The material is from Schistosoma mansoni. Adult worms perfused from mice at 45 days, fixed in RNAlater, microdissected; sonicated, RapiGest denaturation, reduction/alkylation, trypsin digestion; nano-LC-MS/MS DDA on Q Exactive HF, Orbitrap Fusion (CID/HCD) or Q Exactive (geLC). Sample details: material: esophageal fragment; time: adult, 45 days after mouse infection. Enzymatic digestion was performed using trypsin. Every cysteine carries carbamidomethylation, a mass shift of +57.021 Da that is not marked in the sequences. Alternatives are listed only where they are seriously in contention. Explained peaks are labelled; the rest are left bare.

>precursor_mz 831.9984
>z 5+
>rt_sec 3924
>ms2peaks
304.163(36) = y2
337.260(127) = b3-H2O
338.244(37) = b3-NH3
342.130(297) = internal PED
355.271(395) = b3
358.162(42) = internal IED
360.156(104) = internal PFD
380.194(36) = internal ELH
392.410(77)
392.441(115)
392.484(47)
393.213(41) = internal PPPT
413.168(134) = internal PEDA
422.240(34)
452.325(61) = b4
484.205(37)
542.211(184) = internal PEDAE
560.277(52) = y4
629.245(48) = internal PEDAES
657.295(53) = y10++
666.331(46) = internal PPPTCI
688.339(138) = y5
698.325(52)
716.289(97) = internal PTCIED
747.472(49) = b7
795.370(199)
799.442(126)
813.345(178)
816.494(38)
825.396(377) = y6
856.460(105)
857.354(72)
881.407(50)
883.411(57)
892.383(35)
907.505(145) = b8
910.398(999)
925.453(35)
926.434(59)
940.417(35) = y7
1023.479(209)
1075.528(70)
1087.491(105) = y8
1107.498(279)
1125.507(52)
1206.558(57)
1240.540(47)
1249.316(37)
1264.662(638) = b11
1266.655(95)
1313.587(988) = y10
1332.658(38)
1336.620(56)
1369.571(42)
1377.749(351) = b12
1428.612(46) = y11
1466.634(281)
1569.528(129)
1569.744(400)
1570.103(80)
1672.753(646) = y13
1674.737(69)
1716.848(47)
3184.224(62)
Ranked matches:
* KLLPPPTCIEDIPEDAESVELHPFDPEFDHQQQER (very likely, 90%)
Share of listed intensity explained: 55%
Cleavages seen: 15 of 34
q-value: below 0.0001
Protein: Putative hsp40, subfamily A, members 1,2,4 (G4V805)
Residues: 344-378
Measured neutral mass: 4154.956 Da
Residues the ladder does not order: K1-L3, P5-T7, I9-D11, P13-H22, P23-F24, P26-E27, E34-R35